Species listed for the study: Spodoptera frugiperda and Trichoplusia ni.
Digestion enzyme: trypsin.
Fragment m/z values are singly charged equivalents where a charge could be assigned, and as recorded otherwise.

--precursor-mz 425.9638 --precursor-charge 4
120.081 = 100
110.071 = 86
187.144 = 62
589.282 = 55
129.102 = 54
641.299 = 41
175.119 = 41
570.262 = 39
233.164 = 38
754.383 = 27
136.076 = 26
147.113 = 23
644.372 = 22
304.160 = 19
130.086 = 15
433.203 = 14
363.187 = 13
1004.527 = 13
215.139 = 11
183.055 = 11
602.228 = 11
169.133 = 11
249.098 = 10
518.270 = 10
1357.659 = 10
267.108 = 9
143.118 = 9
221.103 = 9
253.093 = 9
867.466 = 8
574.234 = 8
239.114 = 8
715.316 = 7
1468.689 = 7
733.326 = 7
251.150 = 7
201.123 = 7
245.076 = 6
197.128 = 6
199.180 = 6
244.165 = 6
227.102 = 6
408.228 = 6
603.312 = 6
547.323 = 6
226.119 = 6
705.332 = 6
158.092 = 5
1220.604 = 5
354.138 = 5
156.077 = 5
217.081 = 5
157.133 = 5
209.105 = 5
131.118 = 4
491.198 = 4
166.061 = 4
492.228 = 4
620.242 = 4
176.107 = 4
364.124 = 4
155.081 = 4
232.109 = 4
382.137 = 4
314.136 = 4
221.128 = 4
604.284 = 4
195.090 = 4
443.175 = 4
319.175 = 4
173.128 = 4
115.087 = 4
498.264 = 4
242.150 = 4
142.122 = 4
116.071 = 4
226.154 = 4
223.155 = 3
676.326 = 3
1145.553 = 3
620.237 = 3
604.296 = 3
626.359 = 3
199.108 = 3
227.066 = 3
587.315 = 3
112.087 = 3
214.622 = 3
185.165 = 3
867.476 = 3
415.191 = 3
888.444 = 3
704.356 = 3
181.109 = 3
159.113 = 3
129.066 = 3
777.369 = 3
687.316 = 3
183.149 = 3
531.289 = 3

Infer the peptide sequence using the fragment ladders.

Since the precursor at m/z 425.9638 has charge 4+, its neutral mass is 1699.826 Da.

y ladder as read from the C-terminus, with water plus a proton (19.018) as the base:
y1 175.119: +156.101 = R
y2 304.160: +129.041 = E
y3 433.203: +129.043 = E
y4 570.262: +137.059 = H
y5 641.299: +71.037 = A
y6 754.383: +113.084 = L/I
y7 867.466: +113.083 = L/I
y8 1004.527: +137.061 = H
y10 1220.604: +216.077 = a mass that would fit D + T, or E + S
y11 1357.659: +137.055 = H
What remains between the final y ion and the whole peptide (MH+)? 343.17 = an unread stretch

These steps get as far as {343.17}H{216.077}HLLAHEER, leaving the gaps open. L = Leu or Ile.

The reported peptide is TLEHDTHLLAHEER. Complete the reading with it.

343.17 = TLE (calculated 343.174)
216.077 = DT (calculated 216.075)
The whole peptide comes to 1699.828 Da, against 1699.826 measured.

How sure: 99%
Labelled peaks: 110.071: immonium H, 112.087: immonium R-NH3, 158.092: y1-NH3, 175.119: y1, 187.144: a2, 197.128: b2-H2O, 215.139: b2, 304.160: y2, 354.138: internal HDT, 364.124: internal EHD-H2O, 382.137: internal EHD, 415.191: y3-H2O, 433.203: y3, 491.198: internal HDTH, 570.262: y4, 641.299: y5, 754.383: y6, 867.466: y7, 1004.527: y8, 1220.604: y10, 1357.659: y11, 1468.689: y12-H2O